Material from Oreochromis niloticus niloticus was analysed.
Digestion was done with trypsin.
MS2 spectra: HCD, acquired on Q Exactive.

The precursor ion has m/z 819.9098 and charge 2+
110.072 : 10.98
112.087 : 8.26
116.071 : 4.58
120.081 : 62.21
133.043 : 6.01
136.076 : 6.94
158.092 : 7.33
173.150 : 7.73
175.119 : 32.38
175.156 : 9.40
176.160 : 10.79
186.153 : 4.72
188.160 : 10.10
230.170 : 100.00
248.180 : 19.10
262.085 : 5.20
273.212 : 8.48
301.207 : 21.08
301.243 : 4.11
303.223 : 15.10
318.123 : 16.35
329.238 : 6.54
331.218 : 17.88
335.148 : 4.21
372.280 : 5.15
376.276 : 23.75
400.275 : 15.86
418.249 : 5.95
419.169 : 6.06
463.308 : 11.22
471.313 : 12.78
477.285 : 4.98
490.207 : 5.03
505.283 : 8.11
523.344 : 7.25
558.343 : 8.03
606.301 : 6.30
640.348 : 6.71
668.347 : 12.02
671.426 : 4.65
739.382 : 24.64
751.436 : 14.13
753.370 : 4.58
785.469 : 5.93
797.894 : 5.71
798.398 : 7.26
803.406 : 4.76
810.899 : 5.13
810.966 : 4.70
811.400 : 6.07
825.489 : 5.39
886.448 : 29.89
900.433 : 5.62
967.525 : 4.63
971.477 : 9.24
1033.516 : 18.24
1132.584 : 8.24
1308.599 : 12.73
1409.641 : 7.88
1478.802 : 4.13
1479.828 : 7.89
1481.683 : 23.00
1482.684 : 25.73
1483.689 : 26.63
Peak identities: y1 = 175.119, y2 = 335.148, y5 = 606.301, y6 = 753.370, y7 = 900.433, y8 = 971.477, y11 = 1308.599, b1 = 331.218, b2 = 418.249, b3 = 505.283, b4 = 668.347, b5 = 739.382, b6 = 886.448, b7 = 1033.516, b8 = 1132.584, y1-NH3 = 158.092, y2-NH3 = 318.123, y3-NH3 = 419.169, y4-NH3 = 490.207, a1 = 303.223, a3 = 477.285, a4 = 640.348, parent-H2O^2 = 810.899, parent-NH3^2 = 811.400, internal-TC(+57.02) = 262.085, imm(R-NH3) = 112.087, imm(F) = 120.081, imm(C(cam)) = 133.043, imm(Y) = 136.076, cleaved tag = 230.170
Assignment: (+229.16)-TSSYAFFVATC(+57.02)R (very high)
Elemental formula: C71[13C]4H112N17[15N]O21S
Mass error: -1.5 ppm
Source protein: High mobility group protein B2 (HMGB2, I3JI16)
Protein's organism: Oreochromis niloticus
Neutral mass: 1637.805 Da
Order not fixed by the main ion series: A9-T10
Probable second peptide in the scan: (+229.16)-AVASLNTPMFK(+229.16) [z=2] - y1 = 376.276, b2 = 400.275, b3 = 471.313, y2 = 523.344, b4 = 558.343, b5 = 671.426, y4 = 751.436, b6 = 785.469